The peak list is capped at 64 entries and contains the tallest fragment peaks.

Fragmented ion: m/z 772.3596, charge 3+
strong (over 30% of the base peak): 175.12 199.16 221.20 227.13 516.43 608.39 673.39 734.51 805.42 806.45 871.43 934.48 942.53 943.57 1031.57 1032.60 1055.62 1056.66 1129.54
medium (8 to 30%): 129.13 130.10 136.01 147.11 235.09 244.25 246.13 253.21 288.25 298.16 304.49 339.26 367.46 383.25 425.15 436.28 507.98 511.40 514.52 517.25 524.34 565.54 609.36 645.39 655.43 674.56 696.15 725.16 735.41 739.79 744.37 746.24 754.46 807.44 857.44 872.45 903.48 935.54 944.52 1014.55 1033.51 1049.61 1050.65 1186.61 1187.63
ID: TFTGEHVVALMPEAGS(+79.97)PQHAR
Confidence: confident, 99%
Chemical formula: C97H152N29O33PS
Theoretical neutral mass: 2314.0566 Da
Precursor mass error: +0.2 ppm
Share of listed intensity explained: 66%
Measured neutral mass: 2314.057 Da
Fragment matches:
175.12	y1
246.13	y2
383.25	y3
511.40	y4
608.39	y5
903.48	y8
1129.54	y10
565.54	y10²⁺
673.39	b6
871.43	b8
436.28	b8²⁺
942.53	b9
1055.62	b10
1186.61	b11
339.26	y6-H3PO4²⁺
734.51	y7-H3PO4
1014.55	y9-H2O
1031.57	y10-H3PO4
516.43	y10-H3PO4²⁺
655.43	b6-H2O
754.46	b7-H2O
221.20	a2
645.39	a6
744.37	a7
805.42	y8-H3PO4 or b16-H3PO4²⁺
934.48	y9-H3PO4 or y18-H3PO4²⁺
739.79	parent-H3PO4³⁺
609.36	y5 iso1
674.56	b6 iso1
735.41	y7-H3PO4 iso1
872.45	b8 iso1
943.57	b9 iso1
1032.60	y10-H3PO4 iso1
1056.66	b10 iso1
1187.63	b11 iso1

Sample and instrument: The specimen is from Mus musculus. Acquisition was done on Orbitrap Fusion Lumos. Fragments were measured at unit resolution, so match them within 0.5 m/z.